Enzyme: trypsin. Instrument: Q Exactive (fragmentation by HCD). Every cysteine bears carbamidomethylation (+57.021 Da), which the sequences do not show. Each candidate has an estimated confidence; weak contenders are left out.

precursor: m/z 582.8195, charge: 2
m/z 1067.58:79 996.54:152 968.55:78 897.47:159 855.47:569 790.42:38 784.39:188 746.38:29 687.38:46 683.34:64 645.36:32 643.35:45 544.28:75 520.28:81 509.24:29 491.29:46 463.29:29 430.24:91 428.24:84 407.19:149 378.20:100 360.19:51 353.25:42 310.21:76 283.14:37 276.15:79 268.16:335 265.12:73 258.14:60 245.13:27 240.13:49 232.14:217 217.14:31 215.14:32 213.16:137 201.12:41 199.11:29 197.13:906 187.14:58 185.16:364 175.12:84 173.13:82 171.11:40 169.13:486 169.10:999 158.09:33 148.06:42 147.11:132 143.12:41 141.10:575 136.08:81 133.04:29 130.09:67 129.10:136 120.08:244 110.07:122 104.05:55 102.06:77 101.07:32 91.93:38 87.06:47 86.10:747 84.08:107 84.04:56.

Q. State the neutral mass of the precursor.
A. M = (m/z − 1.00728) × 2 = 1163.624 Da.

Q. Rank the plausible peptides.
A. {"PAVITYLMEK": "very high"}

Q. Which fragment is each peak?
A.
84.04	imm(E-18)
84.08	imm(K-17)
86.10	imm(L/I)
102.06	imm(E)
104.05	imm(M)
129.10	y1-18
130.09	y1-17
136.08	imm(Y)
141.10	a2
143.12	int AV-28
147.11	y1
169.10	b2
171.11	int AV
185.16	int VI-28
187.14	int IT-28
197.13	int IT-18
213.16	int VI
215.14	int IT
217.14	int LM-28
245.13	int LM
258.14	y2-18
265.12	int TY
268.16	b3
276.15	y2
360.19	int ITY-18
378.20	int ITY
407.19	y3
491.29	int ITYL
509.24	int TYLM
520.28	y4
645.36	b6
683.34	y5
784.39	y6
897.47	y7
996.54	y8
1067.58	y9

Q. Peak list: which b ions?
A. b2, b3 and b6.

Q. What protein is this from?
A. Acetate kinase (ackA, O52594, Acetivibrio thermocellus), residues 247 to 256.

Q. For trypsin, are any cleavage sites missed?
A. No missed sites.